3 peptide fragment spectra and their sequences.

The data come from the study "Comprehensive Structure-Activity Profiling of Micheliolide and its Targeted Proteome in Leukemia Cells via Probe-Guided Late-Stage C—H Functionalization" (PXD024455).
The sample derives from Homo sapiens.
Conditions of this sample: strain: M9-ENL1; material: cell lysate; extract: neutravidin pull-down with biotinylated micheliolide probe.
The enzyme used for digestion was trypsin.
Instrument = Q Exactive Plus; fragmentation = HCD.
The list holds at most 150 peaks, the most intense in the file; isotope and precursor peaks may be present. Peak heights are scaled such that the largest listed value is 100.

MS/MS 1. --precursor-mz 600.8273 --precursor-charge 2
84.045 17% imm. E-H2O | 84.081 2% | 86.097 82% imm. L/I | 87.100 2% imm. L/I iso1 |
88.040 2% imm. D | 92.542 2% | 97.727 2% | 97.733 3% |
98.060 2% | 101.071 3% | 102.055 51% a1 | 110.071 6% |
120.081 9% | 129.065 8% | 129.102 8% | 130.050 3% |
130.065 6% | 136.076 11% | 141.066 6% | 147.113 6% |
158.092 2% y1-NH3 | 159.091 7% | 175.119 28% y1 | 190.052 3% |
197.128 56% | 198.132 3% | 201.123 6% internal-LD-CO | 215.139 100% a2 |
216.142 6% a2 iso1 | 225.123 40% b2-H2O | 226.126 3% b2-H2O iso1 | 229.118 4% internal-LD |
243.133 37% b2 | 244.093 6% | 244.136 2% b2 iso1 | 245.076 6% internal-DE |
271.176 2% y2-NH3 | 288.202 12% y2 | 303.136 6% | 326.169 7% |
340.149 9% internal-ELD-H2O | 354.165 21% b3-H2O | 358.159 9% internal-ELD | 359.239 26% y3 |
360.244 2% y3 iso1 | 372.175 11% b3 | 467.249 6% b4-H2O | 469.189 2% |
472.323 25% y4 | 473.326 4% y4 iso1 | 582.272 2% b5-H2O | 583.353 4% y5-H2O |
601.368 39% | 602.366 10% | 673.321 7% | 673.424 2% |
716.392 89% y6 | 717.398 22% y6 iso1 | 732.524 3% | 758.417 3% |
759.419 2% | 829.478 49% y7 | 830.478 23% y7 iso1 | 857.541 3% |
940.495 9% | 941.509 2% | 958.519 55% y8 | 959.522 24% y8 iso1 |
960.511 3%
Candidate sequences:
* ELELDELALR (prob. 0.99)
Modifications: none
Precursor mass error: +0.2 ppm
Organism: Homo sapiens
Precursor neutral mass: 1199.640 Da

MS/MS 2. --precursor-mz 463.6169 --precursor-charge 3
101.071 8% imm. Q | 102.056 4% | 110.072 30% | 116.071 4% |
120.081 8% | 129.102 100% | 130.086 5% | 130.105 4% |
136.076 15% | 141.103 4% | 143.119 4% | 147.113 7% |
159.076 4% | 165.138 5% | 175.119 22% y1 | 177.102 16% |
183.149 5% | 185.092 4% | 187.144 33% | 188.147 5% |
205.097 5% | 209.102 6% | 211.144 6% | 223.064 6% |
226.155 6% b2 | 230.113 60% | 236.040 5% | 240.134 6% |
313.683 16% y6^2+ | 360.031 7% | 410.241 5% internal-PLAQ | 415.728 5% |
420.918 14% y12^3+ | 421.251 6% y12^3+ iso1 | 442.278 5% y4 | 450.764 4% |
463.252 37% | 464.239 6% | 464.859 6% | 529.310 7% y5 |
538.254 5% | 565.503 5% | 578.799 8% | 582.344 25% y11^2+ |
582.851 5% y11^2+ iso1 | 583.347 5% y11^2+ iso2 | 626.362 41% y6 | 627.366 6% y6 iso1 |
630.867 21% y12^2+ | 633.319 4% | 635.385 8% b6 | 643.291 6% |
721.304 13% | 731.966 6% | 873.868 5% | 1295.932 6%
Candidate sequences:
* KPPLAQKPSVAPR (prob. 0.99)
Modifications: none
Precursor mass error: -0.8 ppm
Organism: Homo sapiens
Precursor neutral mass: 1387.829 Da

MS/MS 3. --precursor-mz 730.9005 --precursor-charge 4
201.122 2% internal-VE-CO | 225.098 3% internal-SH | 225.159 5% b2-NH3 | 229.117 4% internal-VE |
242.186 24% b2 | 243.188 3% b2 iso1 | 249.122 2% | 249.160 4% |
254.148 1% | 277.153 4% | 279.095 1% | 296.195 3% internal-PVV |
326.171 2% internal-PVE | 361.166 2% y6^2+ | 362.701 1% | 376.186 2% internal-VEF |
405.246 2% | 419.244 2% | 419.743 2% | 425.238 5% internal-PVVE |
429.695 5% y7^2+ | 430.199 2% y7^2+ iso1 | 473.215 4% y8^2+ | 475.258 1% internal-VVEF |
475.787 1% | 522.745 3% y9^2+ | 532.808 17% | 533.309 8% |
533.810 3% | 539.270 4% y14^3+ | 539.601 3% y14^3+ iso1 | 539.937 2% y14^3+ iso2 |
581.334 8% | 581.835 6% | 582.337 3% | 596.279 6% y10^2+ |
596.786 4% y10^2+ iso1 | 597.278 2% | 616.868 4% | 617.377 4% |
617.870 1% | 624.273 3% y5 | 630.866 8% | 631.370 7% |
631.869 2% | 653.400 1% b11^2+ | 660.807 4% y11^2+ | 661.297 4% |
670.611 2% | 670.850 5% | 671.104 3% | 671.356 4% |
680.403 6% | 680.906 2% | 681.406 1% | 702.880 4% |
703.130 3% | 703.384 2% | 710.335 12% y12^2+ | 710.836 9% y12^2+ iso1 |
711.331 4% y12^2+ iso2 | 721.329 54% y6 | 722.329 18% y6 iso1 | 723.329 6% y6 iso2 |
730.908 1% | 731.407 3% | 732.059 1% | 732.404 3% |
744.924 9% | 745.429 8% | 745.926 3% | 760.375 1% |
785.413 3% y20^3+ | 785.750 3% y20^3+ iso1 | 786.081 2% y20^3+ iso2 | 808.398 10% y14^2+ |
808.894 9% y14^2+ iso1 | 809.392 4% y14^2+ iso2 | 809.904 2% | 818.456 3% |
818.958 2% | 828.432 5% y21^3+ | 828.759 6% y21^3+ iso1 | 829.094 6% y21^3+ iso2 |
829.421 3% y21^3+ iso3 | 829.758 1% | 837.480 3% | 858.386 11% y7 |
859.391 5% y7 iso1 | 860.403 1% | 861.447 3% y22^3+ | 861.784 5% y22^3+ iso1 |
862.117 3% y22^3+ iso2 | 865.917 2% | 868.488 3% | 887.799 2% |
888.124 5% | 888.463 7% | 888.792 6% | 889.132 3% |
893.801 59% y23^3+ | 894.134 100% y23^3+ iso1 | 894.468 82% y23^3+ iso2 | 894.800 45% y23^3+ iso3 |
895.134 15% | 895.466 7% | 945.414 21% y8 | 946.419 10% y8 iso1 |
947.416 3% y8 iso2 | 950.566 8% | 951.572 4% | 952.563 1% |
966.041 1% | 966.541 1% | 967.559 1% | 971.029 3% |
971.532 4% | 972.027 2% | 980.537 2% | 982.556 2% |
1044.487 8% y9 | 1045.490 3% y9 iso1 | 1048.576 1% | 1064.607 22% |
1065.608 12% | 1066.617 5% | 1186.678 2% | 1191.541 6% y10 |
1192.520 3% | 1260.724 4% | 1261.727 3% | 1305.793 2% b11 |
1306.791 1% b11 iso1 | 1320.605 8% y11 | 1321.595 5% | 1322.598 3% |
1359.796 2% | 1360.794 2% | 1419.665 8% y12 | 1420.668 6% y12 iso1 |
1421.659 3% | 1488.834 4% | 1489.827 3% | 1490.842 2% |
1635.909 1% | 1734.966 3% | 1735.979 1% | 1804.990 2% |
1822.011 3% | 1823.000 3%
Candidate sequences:
* LKPVELRELLNPVVEFVSHPSTTC[Carbamidomethyl]R (prob. 0.99)
Modifications: carbamidomethylation on C24
Precursor mass error: +3.0 ppm
Organism: Homo sapiens
Precursor neutral mass: 2919.573 Da